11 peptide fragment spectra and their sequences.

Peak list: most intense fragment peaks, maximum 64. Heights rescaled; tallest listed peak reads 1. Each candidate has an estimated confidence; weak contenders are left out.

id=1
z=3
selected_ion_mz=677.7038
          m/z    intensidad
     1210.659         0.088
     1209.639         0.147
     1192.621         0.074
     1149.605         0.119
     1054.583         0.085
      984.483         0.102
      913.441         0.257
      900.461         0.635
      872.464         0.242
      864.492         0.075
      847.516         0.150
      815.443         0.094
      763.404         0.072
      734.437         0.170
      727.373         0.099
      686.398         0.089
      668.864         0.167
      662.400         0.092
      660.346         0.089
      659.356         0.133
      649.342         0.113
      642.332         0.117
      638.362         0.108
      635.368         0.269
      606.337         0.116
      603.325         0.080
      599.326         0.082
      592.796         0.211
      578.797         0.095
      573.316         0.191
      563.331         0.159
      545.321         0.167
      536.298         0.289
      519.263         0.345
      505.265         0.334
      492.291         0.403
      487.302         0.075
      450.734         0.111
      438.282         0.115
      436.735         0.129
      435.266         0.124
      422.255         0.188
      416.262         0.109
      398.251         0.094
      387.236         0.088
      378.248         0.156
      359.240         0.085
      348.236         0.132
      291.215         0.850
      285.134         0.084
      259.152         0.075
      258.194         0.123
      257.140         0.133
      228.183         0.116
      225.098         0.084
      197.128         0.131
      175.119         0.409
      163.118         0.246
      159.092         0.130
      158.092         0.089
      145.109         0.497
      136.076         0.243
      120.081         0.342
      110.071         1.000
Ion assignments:
291.22: y1
422.26: y2
536.30: y3
635.37: y4
734.44: y5
847.52: y6
763.40: b4
900.46: b5
450.73: b5++
519.26: b6++
592.80: b7++
649.34: b8++
872.46: a5
257.14: HF-CO internal
285.13: HF internal
110.07: H immonium
120.08: F immonium
159.09: W immonium
145.11: tag ion
Proposed peptide: (+144.10)-FREWHHFLVVNMK(+144.10)
Est. probability: 0.99
Theoretical neutral mass: 2030.0916 Da | Explained intensity: 49%

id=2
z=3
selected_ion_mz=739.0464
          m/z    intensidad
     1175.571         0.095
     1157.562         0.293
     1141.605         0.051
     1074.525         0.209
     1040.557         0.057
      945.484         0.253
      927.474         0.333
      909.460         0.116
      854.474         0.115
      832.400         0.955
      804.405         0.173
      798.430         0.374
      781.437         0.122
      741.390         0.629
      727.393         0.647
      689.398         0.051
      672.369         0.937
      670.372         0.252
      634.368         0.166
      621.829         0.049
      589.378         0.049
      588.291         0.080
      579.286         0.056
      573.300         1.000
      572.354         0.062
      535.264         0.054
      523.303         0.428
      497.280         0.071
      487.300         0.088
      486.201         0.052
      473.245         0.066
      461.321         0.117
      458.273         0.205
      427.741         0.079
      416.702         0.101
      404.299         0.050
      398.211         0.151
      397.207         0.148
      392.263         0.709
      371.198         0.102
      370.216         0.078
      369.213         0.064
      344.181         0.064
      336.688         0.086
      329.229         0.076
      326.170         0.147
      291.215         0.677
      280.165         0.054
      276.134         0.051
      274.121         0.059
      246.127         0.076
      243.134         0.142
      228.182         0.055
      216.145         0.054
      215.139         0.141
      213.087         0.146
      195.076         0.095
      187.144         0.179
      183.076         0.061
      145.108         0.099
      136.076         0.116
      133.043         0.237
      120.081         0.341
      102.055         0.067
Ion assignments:
291.22: y1
392.26: y2
523.30: y3
670.37: y4
727.39: y5
798.43: y6
927.47: y7
1040.56: y8
1141.61: y9
216.15: b1
329.23: b2
458.27: b3
573.30: b4
672.37: b5
832.40: b6
945.48: b7
1074.53: b8
1175.57: b9
909.46: y7-H2O
1157.56: b9-H2O
804.41: a6
187.14: TI-CO internal
215.14: TI internal
243.13: LE internal
246.13: C(+57.02)I-CO internal
274.12: C(+57.02)I internal
276.13: AGF internal
326.17: IET-H2O internal
344.18: IET internal
102.06: E immonium
120.08: F immonium
133.04: C(cam) immonium
145.11: tag ion
Proposed peptide: (+144.10)-ALEDVC(+57.02)IETIEAGFMTK(+144.10)
Est. probability: 0.99
Theoretical neutral mass: 2214.1156 Da | Explained intensity: 75%

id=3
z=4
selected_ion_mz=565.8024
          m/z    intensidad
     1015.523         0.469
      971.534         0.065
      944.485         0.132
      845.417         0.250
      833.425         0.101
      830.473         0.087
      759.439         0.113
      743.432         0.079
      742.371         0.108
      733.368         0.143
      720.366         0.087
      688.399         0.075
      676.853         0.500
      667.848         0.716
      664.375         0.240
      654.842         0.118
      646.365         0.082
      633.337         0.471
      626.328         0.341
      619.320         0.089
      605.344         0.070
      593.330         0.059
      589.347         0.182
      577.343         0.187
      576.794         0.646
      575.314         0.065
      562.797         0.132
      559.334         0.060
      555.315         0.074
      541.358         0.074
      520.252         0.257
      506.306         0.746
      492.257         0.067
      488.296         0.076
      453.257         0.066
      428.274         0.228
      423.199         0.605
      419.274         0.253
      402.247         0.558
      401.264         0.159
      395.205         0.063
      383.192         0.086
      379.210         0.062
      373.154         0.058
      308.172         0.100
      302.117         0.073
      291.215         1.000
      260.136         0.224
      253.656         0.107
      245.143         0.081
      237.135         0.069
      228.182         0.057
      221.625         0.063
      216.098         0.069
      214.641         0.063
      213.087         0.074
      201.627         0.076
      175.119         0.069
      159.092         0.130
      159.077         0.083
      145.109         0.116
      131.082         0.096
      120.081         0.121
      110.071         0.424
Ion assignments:
291.22: y1
419.27: y2
506.31: y3
253.66: y3++
577.34: y4
664.38: y5
260.14: b1
423.20: b2
520.25: b3
633.34: b4
845.42: b6
944.49: b7
1015.52: b8
576.79: b9++
626.33: b10++
676.85: b11++
742.37: b12++
401.26: y2-H2O
402.25: y2-NH3
201.63: y2-NH3++
488.30: y3-H2O
245.14: y3-NH3++
559.33: y4-H2O
646.37: y5-H2O
667.85: b11-H2O++
733.37: b12-H2O++
833.43: b14-H2O++
395.21: a2
492.26: a3
605.34: a4
131.08: SA-CO internal
159.08: SA internal
213.09: PD internal
216.10: SQ internal
237.14: HV internal
308.17: VAH internal
383.19: PDVA internal
593.33: PLPDVA internal
619.32: PDVAHV internal
110.07: H immonium
145.11: tag ion
Proposed peptide: (+144.10)-DYPLPDVAHVTMLSASQK(+144.10)
Est. probability: 0.99
Theoretical neutral mass: 2259.1813 Da | Explained intensity: 82%

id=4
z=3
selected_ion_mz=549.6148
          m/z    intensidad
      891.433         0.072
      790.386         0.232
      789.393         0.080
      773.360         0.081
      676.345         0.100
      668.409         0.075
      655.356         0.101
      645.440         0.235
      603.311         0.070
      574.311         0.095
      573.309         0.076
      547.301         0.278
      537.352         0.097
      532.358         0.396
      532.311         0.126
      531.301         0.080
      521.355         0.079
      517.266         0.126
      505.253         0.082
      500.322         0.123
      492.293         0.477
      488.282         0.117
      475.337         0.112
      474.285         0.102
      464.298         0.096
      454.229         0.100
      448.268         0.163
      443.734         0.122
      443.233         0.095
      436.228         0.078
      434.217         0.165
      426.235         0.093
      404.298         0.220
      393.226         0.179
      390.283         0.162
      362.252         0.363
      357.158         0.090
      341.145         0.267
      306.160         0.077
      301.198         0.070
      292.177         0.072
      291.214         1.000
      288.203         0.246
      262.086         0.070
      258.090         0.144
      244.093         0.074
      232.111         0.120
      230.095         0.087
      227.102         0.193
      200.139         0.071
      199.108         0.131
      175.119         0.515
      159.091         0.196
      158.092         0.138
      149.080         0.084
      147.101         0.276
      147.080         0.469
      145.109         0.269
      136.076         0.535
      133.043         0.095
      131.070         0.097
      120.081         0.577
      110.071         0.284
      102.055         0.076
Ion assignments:
175.12: y1
306.16: y2
434.22: y3
547.30: y4
676.35: y5
790.39: y6
891.43: y7
292.18: b1
393.23: b2
492.29: b3
655.36: b4
158.09: y1-NH3
773.36: y6-NH3
474.29: b3-H2O
464.30: a3
102.06: E immonium
120.08: F immonium
136.08: Y immonium
145.11: tag ion
Proposed peptide: (+144.10)-FTVYTTNELQMR
Est. probability: 0.99
Theoretical neutral mass: 1645.8256 Da | Explained intensity: 36%

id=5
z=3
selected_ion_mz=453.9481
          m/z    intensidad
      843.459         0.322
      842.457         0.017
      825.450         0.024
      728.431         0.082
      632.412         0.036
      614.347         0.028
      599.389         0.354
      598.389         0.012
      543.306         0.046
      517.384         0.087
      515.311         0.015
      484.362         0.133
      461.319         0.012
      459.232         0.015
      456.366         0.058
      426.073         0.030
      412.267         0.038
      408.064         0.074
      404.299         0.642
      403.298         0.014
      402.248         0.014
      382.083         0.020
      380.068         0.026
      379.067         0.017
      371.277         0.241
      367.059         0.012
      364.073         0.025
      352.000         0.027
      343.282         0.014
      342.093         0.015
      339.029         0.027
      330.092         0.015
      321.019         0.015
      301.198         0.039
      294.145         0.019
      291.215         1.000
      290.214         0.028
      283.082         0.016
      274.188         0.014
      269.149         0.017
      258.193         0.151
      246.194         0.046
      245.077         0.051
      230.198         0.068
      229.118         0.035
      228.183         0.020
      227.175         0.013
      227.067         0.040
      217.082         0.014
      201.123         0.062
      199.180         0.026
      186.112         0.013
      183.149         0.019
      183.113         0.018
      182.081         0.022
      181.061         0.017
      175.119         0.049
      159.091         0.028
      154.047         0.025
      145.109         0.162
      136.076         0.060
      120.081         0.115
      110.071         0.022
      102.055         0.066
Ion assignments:
291.22: y1
404.30: y2
517.38: y3
632.41: y4
258.19: b1
371.28: b2
484.36: b3
599.39: b4
728.43: b5
843.46: b6
274.19: y1-NH3
825.45: b6-H2O
230.20: a1
343.28: a2
456.37: a3
199.18: LL-CO internal
201.12: LD-CO internal
217.08: DE-CO internal
227.07: DE-H2O internal
227.18: LL internal
229.12: LD internal
245.08: DE internal
102.06: E immonium
145.11: tag ion
Proposed peptide: (+144.10)-LLLDEDLIK(+144.10)
Est. probability: 0.99
Theoretical neutral mass: 1358.8265 Da | Explained intensity: 77%

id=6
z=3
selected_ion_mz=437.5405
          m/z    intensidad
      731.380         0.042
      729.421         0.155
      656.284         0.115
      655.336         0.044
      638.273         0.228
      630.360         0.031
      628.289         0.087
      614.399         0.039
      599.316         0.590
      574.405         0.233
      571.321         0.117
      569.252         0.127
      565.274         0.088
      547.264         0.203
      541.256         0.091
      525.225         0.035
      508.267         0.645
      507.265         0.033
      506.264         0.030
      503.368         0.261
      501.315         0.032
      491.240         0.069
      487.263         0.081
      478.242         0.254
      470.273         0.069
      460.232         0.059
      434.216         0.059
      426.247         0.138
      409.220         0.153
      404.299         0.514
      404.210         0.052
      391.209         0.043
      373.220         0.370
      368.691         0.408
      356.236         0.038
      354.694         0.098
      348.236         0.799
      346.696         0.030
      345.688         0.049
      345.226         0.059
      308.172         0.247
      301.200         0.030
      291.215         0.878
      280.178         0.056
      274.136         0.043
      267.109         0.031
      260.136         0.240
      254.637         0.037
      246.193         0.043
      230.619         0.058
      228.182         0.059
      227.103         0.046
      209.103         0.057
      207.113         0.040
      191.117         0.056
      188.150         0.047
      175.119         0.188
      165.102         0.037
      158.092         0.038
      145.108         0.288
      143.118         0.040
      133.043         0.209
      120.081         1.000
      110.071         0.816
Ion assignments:
291.22: y1
348.24: y2
508.27: y3
254.64: y3++
655.34: y4
308.17: b1
409.22: b2
569.25: b3
656.28: b4
491.24: y3-NH3
391.21: b2-H2O
638.27: b4-H2O
280.18: a1
541.26: a3
628.29: a4
120.08: F immonium
133.04: C(cam) immonium
145.11: tag ion
Proposed peptide: (+144.10)-YTC(+57.02)SFC(+57.02)GK(+144.10)
Est. probability: 0.99
Theoretical neutral mass: 1309.6039 Da | Explained intensity: 46%

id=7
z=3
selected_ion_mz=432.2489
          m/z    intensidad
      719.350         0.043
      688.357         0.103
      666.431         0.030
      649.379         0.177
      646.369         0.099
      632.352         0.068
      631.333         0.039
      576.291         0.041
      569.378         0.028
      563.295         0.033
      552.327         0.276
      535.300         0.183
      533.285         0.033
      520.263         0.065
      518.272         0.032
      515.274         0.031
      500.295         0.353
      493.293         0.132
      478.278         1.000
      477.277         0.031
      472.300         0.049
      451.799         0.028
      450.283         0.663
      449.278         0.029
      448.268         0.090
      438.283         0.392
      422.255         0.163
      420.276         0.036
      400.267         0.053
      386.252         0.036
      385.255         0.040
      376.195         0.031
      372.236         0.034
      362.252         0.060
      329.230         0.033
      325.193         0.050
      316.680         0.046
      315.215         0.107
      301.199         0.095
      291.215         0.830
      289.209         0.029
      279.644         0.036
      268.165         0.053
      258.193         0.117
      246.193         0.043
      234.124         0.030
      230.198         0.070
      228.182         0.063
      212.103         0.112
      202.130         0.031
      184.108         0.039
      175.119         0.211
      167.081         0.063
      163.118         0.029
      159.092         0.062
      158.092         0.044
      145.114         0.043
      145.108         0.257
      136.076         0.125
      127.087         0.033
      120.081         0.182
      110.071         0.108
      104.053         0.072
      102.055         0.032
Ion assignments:
291.22: y1
438.28: y2
552.33: y3
649.38: y4
325.19: y4++
258.19: b1
315.22: b2
478.28: b3
646.37: b5
420.28: y2-H2O
535.30: y3-NH3
632.35: y4-NH3
316.68: y4-NH3++
230.20: a1
450.28: a3
184.11: PN-CO internal
212.10: PN internal
120.08: F immonium
136.08: Y immonium
145.11: tag ion
Proposed peptide: (+144.10)-IGYPAPNFK(+144.10)
Est. probability: 0.99
Theoretical neutral mass: 1293.7325 Da | Explained intensity: 64%

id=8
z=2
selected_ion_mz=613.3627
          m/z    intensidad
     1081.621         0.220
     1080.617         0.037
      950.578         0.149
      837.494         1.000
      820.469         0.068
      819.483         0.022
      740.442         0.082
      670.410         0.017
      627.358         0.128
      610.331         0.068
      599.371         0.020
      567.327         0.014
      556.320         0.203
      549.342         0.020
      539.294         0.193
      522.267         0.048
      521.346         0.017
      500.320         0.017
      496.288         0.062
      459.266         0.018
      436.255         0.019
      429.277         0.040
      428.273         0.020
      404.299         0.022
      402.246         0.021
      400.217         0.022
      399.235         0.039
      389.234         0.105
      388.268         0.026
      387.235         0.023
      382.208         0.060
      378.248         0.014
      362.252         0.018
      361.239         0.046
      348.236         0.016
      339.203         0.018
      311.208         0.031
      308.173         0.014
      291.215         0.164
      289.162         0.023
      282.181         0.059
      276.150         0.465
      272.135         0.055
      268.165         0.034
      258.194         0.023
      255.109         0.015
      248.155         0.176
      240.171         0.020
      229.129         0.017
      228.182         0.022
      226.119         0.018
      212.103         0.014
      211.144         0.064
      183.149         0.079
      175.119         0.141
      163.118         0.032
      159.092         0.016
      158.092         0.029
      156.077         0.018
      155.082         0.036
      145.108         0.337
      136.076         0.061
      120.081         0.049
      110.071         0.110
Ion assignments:
175.12: y1
289.16: y2
402.25: y3
459.27: y4
556.32: y5
627.36: y6
740.44: y7
837.49: y8
950.58: y9
276.15: b1
389.23: b2
599.37: b4
670.41: b5
158.09: y1-NH3
272.14: y2-NH3
539.29: y5-NH3
610.33: y6-NH3
820.47: y8-NH3
248.16: a1
361.24: a2
155.08: PG internal
183.15: IP-CO internal
211.14: IP internal
226.12: APG internal
268.17: PGI internal
282.18: PIA internal
339.20: IAPG internal
382.21: PGIN internal
436.26: PIAPG internal
549.34: PIAPGI internal
145.11: tag ion
Proposed peptide: (+144.10)-MIPIAPGINR
Est. probability: 0.99
Theoretical neutral mass: 1224.7134 Da | Explained intensity: 75%

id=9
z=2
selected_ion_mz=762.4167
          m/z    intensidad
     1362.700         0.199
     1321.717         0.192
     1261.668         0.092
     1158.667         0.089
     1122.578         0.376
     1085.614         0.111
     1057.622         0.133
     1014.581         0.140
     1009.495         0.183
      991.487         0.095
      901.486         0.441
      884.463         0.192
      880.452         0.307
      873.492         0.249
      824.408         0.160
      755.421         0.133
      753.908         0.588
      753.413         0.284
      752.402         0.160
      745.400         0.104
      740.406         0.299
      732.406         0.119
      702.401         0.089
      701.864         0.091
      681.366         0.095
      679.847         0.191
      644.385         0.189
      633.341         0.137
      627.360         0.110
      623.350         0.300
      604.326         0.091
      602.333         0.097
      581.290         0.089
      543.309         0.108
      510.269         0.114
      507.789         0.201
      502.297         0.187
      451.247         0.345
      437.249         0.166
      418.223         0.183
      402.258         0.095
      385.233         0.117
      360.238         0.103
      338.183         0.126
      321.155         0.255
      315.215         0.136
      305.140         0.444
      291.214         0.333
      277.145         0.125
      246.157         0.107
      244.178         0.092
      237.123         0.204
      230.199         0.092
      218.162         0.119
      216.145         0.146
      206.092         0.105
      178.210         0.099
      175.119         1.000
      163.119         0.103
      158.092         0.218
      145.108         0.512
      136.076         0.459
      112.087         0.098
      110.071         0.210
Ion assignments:
175.12: y1
338.18: y2
510.27: y4
623.35: y5
880.45: y7
1009.50: y8
1122.58: y9
246.16: b1
402.26: b2
644.39: b4
901.49: b6
451.25: b6++
507.79: b7++
1085.61: b8
543.31: b8++
158.09: y1-NH3
321.16: y2-NH3
991.49: y8-H2O
385.23: b2-NH3
627.36: b4-NH3
755.42: b5-NH3
884.46: b6-NH3
218.16: a1
873.49: a6
753.41: precursor-H2O++
753.91: precursor-NH3++
112.09: R-NH3 immonium
136.08: Y immonium
145.11: tag ion
Proposed peptide: (+144.10)-TRLEQEIATYR
Est. probability: 0.99
Theoretical neutral mass: 1522.8225 Da | Explained intensity: 58%

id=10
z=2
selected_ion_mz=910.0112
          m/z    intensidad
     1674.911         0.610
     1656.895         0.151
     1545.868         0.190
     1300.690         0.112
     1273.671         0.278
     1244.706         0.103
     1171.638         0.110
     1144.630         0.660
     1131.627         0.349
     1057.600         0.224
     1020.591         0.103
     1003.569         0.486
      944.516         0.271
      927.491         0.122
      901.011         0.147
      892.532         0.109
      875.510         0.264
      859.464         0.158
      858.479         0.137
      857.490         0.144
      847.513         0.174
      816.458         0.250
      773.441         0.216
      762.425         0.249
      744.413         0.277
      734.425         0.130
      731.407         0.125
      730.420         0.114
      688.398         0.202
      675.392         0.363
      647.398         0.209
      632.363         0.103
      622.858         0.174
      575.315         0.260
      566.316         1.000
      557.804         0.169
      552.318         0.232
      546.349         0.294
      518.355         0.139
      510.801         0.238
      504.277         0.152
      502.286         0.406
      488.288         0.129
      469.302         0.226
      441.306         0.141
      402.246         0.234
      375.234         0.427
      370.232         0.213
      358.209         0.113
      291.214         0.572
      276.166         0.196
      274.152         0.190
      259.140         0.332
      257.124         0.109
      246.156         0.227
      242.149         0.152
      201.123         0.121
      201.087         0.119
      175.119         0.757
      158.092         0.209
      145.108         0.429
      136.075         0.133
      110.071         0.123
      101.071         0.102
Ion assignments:
175.12: y1
276.17: y2
375.23: y3
504.28: y4
575.32: y5
688.40: y6
816.46: y7
944.52: y8
1057.60: y9
1144.63: y10
1273.67: y11
1545.87: y12
773.44: y12++
274.15: b1
546.35: b2
675.39: b3
762.43: b4
875.51: b5
1003.57: b6
502.29: b6++
1131.63: b7
566.32: b7++
1244.71: b8
622.86: b8++
158.09: y1-NH3
259.14: y2-NH3
358.21: y3-NH3
927.49: y8-NH3
744.41: b4-H2O
857.49: b5-H2O
858.48: b5-NH3
557.80: b7-NH3++
246.16: a1
518.36: a2
647.40: a3
734.43: a4
847.51: a5
901.01: precursor-H2O++
201.09: AE internal
201.12: SL internal
242.15: LQ internal
257.12: QQ internal
402.25: K(+144.10)E internal
101.07: Q immonium
145.11: tag ion
Proposed peptide: (+144.10)-EK(+144.10)ESLQQLAEVTR
Est. probability: 0.99
Theoretical neutral mass: 1818.0091 Da | Explained intensity: 76%

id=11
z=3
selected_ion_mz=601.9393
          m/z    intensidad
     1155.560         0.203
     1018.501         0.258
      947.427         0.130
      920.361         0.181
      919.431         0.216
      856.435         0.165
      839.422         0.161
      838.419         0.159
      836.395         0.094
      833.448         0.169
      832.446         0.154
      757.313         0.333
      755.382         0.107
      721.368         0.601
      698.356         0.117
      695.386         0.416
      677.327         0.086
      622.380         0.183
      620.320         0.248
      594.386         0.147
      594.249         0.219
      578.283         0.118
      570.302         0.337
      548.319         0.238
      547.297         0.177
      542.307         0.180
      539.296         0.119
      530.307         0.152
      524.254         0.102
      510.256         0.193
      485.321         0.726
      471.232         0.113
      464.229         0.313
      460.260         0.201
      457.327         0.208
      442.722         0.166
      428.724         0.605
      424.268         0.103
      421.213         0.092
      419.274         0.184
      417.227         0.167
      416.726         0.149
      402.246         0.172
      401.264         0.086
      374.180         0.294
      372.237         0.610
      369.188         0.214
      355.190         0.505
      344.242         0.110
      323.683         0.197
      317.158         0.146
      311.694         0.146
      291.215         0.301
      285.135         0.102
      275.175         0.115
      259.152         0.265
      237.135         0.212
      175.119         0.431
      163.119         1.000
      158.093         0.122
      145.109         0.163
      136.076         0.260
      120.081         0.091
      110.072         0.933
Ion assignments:
175.12: y1
594.25: y4
757.31: y5
369.19: b3++
442.72: b4++
524.25: b5++
158.09: y1-NH3
120.08: F immonium
136.08: Y immonium
145.11: tag ion
Proposed peptide: (+144.10)-K(+144.10)C(+57.02)C(+57.02)FYYC(+57.02)QMR
Est. probability: 0.90
Theoretical neutral mass: 1802.7968 Da | Explained intensity: 14%

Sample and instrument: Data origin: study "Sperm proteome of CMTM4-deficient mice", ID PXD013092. Species sampled: Mus musculus. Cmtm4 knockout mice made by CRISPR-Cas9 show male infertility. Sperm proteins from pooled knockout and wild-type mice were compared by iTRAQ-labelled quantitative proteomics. Conditions of this sample: material: sperm; itraq mix: Cmtm4 knockout and wild type. Proteolytic enzyme: trypsin. MS used: Q Exactive.